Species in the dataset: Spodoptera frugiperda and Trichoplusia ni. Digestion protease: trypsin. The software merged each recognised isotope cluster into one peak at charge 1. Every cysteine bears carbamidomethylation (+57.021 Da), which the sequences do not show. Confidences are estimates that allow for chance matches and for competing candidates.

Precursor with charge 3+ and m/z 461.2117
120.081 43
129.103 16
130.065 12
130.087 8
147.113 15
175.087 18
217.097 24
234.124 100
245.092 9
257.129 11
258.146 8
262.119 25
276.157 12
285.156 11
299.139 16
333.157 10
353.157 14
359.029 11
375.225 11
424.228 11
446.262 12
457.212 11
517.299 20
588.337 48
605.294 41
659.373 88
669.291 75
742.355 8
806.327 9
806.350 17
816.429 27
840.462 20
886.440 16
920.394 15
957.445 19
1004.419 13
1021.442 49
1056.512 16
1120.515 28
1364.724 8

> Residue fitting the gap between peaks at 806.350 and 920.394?
For a gap of 114.044, the match is asparagine (N), with residue mass 114.043.

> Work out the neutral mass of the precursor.
By the relation M = (m/z − 1.00728) × 3, M is 1380.613 Da.

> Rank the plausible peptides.
NFVTNHPDYM[+15.9949]K (confident, 99%)

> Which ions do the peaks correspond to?
y(1): 147.113
y(3): 457.212
y(5): 669.291
y(6): 806.350
y(7): 920.394
y(8): 1021.442
y(9): 1120.515
b(2): 262.119
y(1)-H2O: 129.103
y(1)-NH3: 130.087
y(5)-CH4SO: 605.294
y(6)-CH4SO: 742.355
y(8)-CH4SO: 957.445
y(8)-NH3: 1004.419
y(9)-CH4SO: 1056.512
b(2)-NH3: 245.092
a(2): 234.124
internal TNH: 353.157
Imm-F: 120.081